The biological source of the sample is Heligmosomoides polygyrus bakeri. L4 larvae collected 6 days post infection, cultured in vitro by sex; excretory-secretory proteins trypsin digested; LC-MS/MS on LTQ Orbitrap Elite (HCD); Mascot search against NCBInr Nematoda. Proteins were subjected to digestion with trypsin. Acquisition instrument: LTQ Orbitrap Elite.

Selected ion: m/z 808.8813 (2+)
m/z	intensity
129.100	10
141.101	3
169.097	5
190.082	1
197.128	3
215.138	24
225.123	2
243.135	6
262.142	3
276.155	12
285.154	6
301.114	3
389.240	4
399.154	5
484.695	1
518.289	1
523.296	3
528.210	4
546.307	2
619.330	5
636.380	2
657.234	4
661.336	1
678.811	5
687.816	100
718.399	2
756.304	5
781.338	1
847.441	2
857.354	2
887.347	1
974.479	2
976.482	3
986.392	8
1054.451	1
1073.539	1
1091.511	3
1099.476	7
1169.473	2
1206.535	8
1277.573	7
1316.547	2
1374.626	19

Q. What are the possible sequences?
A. EIPADDEEVTEIKE
Confidence: 0.99

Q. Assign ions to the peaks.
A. PA-CO internal 141.101 | PA internal 169.097 | a2 215.138 | b2-H2O 225.123 | b2 243.135 | y2 276.155 | y3 389.240 | PADD internal 399.154 | y5 619.330 | PADDEE internal 657.234 | y12-H2O++ 678.811 | y12++ 687.816 | y6 718.399 | y7 847.441 | y8 976.482 | y9 1091.511 | b10 1099.476 | y10 1206.535 | y11 1277.573 | y12 1374.626